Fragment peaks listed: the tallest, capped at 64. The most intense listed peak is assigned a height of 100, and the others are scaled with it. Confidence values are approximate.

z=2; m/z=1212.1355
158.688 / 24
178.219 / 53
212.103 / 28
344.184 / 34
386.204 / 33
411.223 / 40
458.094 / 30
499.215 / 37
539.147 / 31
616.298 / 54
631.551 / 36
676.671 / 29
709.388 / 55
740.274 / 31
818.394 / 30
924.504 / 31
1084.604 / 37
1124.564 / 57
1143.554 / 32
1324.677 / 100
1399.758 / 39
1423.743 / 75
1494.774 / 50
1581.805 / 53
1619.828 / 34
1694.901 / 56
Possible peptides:
#1 VSAQTEILSAVISNTEANALTYK - probable
Modifications: none; Molecular formula: C105H175N27O38; Theoretical neutral mass: 2422.2591 Da; Precursor mass error: -1.1 ppm; Explained intensity: 55%; Backbone bonds with an ion: 10 of 22; Organism: Flavobacterium johnsoniae; Observed mass: 2422.256 Da
Marked peaks: 411.223 [y_3] | 709.388 [y_6] | 1124.564 [y_10] | 1324.677 [y_12] | 1423.743 [y_13] | 1494.774 [y_14] | 1581.805 [y_15] | 1694.901 [y_16] | 386.204 [b_4] | 616.298 [b_6] | 344.184 [internal-TEI]

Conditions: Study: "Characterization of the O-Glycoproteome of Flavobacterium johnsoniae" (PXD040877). Organism: Flavobacterium johnsoniae UW101. Experimental condition: strain: UW101; extract: SDS-PAGE gel bands, trypsin digest. Digestion of the proteins employed trypsin. The experiment used Orbitrap Fusion Lumos as its mass spectrometer.